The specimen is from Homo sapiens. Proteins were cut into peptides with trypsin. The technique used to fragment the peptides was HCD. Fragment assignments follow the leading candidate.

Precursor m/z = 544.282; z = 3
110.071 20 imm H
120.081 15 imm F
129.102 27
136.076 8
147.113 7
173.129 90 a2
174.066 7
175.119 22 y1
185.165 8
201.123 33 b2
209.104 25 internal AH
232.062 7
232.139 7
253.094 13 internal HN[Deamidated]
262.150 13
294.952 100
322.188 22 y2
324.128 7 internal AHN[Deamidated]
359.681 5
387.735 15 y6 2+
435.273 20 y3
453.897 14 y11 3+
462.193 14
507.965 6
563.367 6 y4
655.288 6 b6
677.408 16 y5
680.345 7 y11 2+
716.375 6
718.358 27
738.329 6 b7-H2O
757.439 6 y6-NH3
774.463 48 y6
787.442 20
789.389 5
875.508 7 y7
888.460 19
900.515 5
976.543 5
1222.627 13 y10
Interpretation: SIAHN[Deamidated]MTTPNKLFR
ID confidence: near certain
Lower-ranked matches: -
Mods: deamidation on N5 | Calculated mass: 1629.8297 Da | Matched intensity: 58% | Bond coverage: 11 of 13